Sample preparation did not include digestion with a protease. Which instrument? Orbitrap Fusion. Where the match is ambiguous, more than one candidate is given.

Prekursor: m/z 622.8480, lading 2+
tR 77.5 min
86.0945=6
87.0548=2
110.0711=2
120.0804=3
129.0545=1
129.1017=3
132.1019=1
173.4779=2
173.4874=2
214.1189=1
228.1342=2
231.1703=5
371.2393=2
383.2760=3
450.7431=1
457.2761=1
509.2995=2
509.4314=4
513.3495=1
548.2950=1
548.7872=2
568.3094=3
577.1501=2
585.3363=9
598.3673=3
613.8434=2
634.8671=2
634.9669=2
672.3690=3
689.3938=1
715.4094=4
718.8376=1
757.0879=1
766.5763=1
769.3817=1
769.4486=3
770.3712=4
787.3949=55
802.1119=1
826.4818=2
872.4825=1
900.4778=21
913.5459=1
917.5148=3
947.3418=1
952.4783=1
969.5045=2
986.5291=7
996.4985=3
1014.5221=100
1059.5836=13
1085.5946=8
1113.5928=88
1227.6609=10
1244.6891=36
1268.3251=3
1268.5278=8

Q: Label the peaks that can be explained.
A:
- 132.1019: y1 +L
- 231.1703: y2 +V
- 383.2760: b3 +RLL
- 585.3363: b5 +SD
- 672.3690: b6 +S
- 787.3949: b7 +D
- 900.4778: b8 +L
- 450.7431: b8^2+
- 1014.5221: b9 +N
- 1113.5928: b10 +V
- 568.3094: b5-17
- 769.3817: b7-18
- 770.3712: b7-17
- 548.2950: b10-18^2+
- 548.7872: b10-17^2+
- 872.4825: a8
- 986.5291: a9
- 1085.5946: a10
- 613.8434: p-18^2+
- 1244.6891: p
- 214.1189: int(NV)
- 228.1342: int(LN)
- 86.0945: Imm-L/I
- 87.0548: Imm-N

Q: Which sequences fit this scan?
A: RLLSDSDLNVL - high, 99%

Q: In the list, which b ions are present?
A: b3, b5, b6, b7, b8, b9 and b10.

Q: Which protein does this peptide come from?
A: Armadillo repeat-containing protein 8 (ARMC8, Q8IUR7), residues 518 to 528.

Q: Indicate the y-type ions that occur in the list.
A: y1 and y2.

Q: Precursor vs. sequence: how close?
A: Using the theoretical m/z of 622.8459, one obtains an error of +3.4 ppm.